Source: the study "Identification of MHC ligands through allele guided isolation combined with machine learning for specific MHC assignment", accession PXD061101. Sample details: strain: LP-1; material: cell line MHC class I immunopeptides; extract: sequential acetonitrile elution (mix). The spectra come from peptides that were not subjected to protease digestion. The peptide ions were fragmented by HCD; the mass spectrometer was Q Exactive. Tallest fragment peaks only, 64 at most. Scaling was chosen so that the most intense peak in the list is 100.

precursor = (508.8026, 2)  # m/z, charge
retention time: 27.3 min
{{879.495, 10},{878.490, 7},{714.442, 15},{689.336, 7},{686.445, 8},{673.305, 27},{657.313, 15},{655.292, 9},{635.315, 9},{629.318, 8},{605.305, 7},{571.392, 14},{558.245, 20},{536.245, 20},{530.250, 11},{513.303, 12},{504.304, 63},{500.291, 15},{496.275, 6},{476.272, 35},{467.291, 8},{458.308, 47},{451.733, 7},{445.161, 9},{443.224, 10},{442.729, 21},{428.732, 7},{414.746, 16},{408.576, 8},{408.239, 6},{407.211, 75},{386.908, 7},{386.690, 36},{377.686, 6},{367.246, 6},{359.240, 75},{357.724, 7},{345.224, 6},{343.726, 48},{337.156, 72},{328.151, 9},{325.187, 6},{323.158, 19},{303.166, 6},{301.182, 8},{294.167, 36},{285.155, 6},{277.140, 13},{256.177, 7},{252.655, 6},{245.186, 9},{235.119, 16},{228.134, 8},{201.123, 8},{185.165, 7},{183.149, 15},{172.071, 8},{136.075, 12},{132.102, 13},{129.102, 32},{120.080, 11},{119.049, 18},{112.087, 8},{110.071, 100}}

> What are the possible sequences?
RPIHPINGL 0.98

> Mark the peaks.
- Imm-H, 110.071
- Imm-R-NH3, 112.087
- y_1, 132.102
- b_4(2+), 252.655
- y_3-H2O, 285.155
- b_5(2+), 301.182
- y_3, 303.166
- int PIN, 325.187
- b_6(2+), 357.724
- b_3, 367.246
- b_7(2+), 414.746
- y_5-NH3, 496.275
- parent-NH3(2+), 500.291
- b_4, 504.304
- y_5, 513.303
- a_6, 686.445
- b_6, 714.442

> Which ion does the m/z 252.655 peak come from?
m/z 252.655 is assigned as b_4(2+), that is, the first 4 residues (RPIH), charge 2+.